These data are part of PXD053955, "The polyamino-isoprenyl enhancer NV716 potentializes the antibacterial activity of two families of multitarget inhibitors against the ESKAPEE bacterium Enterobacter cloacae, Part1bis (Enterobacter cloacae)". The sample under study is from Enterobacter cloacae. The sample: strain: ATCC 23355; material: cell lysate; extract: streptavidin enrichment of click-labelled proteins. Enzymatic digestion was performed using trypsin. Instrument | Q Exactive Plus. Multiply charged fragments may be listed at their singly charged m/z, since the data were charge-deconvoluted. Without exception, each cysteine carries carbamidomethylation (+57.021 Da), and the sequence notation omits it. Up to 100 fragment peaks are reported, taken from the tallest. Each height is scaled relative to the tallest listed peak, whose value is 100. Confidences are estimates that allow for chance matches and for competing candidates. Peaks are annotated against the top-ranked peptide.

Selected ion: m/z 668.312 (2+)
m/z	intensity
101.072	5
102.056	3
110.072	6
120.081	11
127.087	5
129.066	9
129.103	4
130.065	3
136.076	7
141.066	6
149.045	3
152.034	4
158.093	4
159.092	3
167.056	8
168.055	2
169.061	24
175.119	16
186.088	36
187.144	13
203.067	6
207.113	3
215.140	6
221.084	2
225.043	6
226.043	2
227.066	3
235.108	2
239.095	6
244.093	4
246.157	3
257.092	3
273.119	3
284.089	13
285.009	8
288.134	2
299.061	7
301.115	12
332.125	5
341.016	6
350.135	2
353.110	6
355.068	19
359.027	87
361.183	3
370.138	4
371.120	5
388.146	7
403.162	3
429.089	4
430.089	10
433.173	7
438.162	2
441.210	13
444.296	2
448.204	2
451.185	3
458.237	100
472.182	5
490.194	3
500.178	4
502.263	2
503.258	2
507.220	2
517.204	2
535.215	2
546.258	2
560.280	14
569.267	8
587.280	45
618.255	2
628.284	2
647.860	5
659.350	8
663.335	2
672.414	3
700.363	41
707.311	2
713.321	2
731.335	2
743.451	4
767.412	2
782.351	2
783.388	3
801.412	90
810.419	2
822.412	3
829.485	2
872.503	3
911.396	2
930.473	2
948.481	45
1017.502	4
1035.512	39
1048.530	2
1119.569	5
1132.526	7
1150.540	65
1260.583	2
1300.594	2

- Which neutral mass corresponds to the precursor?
  Subtract 1.00728 from the m/z and multiply the result by 2: 1334.609 Da.

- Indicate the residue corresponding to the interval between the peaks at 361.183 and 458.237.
  Gap of 97.054 observed, consistent with residue mass 97.053 for proline (P).

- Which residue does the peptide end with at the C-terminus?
  Arginine, i.e. R.

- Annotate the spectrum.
  * 175.119 = y1
* 361.183 = y3
* 458.237 = y4
* 587.280 = y5
* 700.363 = y6
* 801.412 = y7
* 948.481 = y8
* 1035.512 = y9
* 1150.540 = y10
* 186.088 = b2
* 301.115 = b3
* 388.146 = b4
* 535.215 = b5
* 441.210 = y4-17
* 569.267 = y5-18
* 930.473 = y8-18
* 1017.502 = y9-18
* 1132.526 = y10-18
* 1260.583 = y11-18
* 169.061 = b2-17
* 284.089 = b3-17
* 370.138 = b4-18
* 371.120 = b4-17
* 517.204 = b5-18
* 618.255 = b6-18
* 731.335 = b7-18
* 158.093 = a2
* 273.119 = a3
* 507.220 = a5
* 187.144 = internal TI-28
* 203.067 = internal DS
* 207.113 = internal SF-28
* 215.140 = internal TI
* 235.108 = internal SF
* 244.093 = internal QD
* 332.125 = internal DSF-18
* 350.135 = internal DSF
* 451.185 = internal DSFT
* 101.072 = immonium Q
* 102.056 = immonium E
* 120.081 = immonium F

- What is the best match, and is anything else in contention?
  GQDSFTIEPGER
Estimated probability: 99%

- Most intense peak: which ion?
  At m/z 458.237: y4, corresponding to the last 4 residues (PGER), charge 1+.

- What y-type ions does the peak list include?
  y1, y3, y4, y5, y6, y7, y8, y9 and y10.

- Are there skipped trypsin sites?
  Missed cleavages: none.

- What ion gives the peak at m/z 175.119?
  The peak at m/z 175.119 comes from y1, that is, the last residue (R), charge 1+.